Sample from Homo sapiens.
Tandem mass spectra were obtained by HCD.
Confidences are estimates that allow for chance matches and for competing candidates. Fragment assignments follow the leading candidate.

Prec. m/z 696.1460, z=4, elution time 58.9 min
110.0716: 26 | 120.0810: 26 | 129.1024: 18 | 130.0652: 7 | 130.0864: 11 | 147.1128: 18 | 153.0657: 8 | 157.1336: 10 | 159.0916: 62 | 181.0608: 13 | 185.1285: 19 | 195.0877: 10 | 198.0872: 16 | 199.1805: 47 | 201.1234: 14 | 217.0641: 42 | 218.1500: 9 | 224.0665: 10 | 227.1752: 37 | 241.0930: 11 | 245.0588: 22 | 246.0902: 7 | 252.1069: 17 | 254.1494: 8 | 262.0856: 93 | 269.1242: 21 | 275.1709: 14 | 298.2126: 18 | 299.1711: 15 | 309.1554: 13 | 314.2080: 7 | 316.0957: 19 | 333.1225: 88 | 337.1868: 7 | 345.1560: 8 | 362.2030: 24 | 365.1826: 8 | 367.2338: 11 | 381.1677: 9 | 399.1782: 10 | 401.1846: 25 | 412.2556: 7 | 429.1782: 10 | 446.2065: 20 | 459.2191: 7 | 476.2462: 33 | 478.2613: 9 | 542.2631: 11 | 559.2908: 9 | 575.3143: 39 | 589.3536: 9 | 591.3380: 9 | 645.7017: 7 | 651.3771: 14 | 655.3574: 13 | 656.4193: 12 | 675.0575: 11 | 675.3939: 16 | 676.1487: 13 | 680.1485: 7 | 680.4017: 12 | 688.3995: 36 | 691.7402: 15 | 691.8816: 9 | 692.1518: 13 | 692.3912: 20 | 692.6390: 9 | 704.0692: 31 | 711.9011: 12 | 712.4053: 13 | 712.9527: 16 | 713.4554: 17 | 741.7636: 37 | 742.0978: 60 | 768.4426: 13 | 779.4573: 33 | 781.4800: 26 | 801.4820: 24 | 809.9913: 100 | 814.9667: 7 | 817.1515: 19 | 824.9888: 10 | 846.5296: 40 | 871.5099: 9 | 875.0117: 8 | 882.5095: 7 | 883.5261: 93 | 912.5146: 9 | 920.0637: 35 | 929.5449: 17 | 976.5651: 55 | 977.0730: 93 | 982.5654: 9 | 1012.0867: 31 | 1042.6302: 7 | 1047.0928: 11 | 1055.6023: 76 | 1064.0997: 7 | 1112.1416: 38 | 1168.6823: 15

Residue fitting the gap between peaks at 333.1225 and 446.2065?
The gap comes to 113.0840. The residue that fits is leucine or isoleucine (L/I), residue mass 113.0841.

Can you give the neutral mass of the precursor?
Subtract 1.00728 from the m/z and multiply the result by 4: 2780.555 Da.

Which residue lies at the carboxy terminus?
Lysine, i.e. K.

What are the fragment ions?
  110.0716 imm(H)
  120.0810 imm(F)
  129.1024 y1-H2O
  130.0864 y1-NH3
  147.1128 y1
  157.1336 int. AL-CO
  159.0916 imm(W)
  185.1285 int. AL
  195.0877 int. GH
  198.0872 b2-CH4SO
  199.1805 int. LL-CO
  201.1234 y2-NH3
  218.1500 y2
  227.1752 int. LL
  245.0588 b2-NH3
  262.0856 b2
  269.1242 b3-CH4SO
  275.1709 y3
  298.2126 int. ALL
  299.1711 int. NAL
  314.2080 int. LLS
  316.0957 b3-NH3
  333.1225 b3
  345.1560 int. SAW
  362.2030 y4
  412.2556 int. NALL
  429.1782 b4-NH3
  446.2065 b4
  459.2191 y5-NH3
  476.2462 y5
  542.2631 b5-NH3
  559.2908 b5
  575.3143 y6
  589.3536 y16+++
  651.3771 y17+++
  675.0575 y18+++
  675.3939 y18+++ iso1
  680.1485 parent-CH4SO++++
  680.4017 parent-CH4SO++++ iso1
  688.3995 y7
  704.0692 y19+++
  712.9527 y13++
  713.4554 y13++ iso1
  741.7636 y20+++
  742.0978 y20+++ iso1
  779.4573 y21+++
  781.4800 y14++
  801.4820 y8
  809.9913 y15++
  817.1515 y22+++
  875.0117 y16-NH3++
  883.5261 y16++
  912.5146 y9-NH3
  929.5449 y9
  976.5651 y17++
  977.0730 y17++ iso1
  1012.0867 y18++
  1042.6302 y10
  1047.0928 y19-NH3++
  1055.6023 y19++
  1112.1416 y20++
  1168.6823 y21++

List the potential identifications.
M[+15.9949]NALLLSAWFGHLRILQILVNSGAK - 99%

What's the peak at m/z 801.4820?
m/z 801.4820, ion y8, the last 8 residues (ILVNSGAK), charge 1+.